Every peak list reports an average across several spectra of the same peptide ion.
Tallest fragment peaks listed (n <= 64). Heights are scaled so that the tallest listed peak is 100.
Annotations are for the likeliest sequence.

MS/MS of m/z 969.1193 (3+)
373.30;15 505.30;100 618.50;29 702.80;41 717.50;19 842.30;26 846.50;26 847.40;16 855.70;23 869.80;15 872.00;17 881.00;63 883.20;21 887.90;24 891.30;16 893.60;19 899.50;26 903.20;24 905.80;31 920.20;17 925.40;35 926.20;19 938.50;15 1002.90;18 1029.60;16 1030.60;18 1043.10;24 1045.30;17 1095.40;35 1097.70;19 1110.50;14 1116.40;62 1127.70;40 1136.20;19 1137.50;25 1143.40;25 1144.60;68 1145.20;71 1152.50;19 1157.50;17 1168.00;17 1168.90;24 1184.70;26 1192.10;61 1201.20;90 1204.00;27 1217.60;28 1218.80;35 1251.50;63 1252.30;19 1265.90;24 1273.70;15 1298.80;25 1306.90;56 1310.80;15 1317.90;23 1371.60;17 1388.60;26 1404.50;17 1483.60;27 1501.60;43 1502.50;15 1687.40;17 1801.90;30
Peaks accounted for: y4 (505.30), y5 +L (618.50), y6 +V (717.50), y7 +E (846.50), y10 +NEE (1218.80), y12 +GE (1404.50), y12²⁺ (702.80), y15²⁺ +NEL (881.00), y19²⁺ (1116.40), b13 (1388.60), b14 +L (1501.60), b17 +GEN (1801.90), b19²⁺ +EE (1030.60), b20²⁺ +E (1095.40), b21²⁺ +V (1144.60), b22²⁺ +L (1201.20), b23²⁺ +T (1251.50), b11-H2O (1127.70), b22-H2O²⁺ (1192.10), y7 13C (847.40), b14 13C (1502.50)
Peptide candidates:
- SSTVDALNDELNELGENEEEVLTEQK: highly likely, 90%
Modified residues: none | Elemental formula: C119H193N31O53 | Calculated mass: 2904.3360 Da | Share of listed intensity explained: 48% | Residues the ladder does not order: S1-L7, N8-L11, N12-E13, G15-E16, E24-K26

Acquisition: Organism: Schizosaccharomyces pombe. Fragment ions were generated by CID. Fragments were measured at unit resolution, so match them within 0.5 m/z.